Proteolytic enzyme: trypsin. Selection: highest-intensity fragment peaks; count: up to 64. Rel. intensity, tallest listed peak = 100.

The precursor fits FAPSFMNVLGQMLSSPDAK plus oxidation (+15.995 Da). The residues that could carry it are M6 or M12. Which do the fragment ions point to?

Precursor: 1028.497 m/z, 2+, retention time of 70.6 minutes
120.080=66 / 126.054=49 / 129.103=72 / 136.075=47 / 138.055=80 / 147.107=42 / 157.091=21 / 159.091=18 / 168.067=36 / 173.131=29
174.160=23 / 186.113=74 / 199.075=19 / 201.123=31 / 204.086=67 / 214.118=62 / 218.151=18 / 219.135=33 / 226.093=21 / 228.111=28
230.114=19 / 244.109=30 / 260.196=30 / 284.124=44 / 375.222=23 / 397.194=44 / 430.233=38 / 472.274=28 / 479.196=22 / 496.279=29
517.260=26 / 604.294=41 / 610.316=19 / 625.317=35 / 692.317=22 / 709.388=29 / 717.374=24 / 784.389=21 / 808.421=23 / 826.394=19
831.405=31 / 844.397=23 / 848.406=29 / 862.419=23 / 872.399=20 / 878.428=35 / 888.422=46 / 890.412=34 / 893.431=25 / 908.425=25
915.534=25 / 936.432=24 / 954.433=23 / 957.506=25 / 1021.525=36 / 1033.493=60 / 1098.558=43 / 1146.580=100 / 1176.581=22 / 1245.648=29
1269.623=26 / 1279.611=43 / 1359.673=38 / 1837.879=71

Agreement with y_10 at 1033.493, y_11 at 1146.580 and y_13 at 1359.673 is found for M6 but not for M12. Site = M6; peptide = FAPSFM[Oxidation]NVLGQMLSSPDAK.

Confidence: very high, 99%
Peak assignments:
  218.151 y_2 +AK
  430.233 y_4 +PD
  517.260 y_5 +S
  604.294 y_6 +S
  717.374 y_7 +L
  848.406 y_8 +M
  1033.493 y_10 +GQ
  1146.580 y_11 +L
  1245.648 y_12 +V
  1359.673 y_13 +N
  1837.879 y_17
  129.103 y_1-H2O
  201.123 y_2-NH3
  831.405 y_8-NH3
  862.419 y_16-NH3++
  284.124 PDA internal
  479.196 PSFM[Oxidation] internal
  120.080 F immonium